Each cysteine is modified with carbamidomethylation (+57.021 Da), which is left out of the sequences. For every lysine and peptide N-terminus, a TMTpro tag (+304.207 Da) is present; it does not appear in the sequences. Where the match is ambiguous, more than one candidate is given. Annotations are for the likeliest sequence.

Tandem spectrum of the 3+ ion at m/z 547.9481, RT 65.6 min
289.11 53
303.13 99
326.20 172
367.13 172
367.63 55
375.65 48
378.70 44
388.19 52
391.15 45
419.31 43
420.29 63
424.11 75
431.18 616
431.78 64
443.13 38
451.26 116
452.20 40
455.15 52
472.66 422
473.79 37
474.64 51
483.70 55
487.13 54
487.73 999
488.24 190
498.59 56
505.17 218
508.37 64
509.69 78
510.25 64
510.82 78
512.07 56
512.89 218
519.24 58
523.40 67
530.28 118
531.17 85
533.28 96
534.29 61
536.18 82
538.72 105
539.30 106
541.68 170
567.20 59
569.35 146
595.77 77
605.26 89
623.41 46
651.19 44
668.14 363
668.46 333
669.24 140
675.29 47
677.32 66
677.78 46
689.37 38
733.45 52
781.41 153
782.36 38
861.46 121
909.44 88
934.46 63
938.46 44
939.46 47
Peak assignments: 289.11 [y2 +NR] | 505.17 [y4 +DT] | 668.14 [y5 +Y] | 781.41 [y6 +L] | 909.44 [y7 +Q] | 519.24 [y8^2+ +Q] | 419.31 [b2 +GG] | 605.26 [b3 +W] | 733.45 [b4 +Q] | 861.46 [b5 +Q] | 431.18 [b5^2+] | 487.73 [b6^2+ +L] | 569.35 [b7^2+ +Y] | 782.36 [y6 isotope]
Possible sequences: {"GGWQQLYDTNR": "99%"}
Modifications: only the fixed ones | Precursor error: -0.4 ppm | Matched intensity: 40% | Bond coverage: 7 of 10 | Protein: Putative secreted protein (KY5_7364, A0A291QLE7) | Residues: 189-199 | Precursor neutral mass: 1640.822 Da

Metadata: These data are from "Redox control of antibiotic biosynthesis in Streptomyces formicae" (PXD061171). Species sampled: Streptomyces formicae. Experimental condition: material: whole-cell biomass; medium: SFM agar; time: 5 days growth. Digestion was done with trypsin. Instrument: Orbitrap Eclipse; fragmentation: CID. Low-resolution MS/MS; allow 0.5 m/z on fragment masses.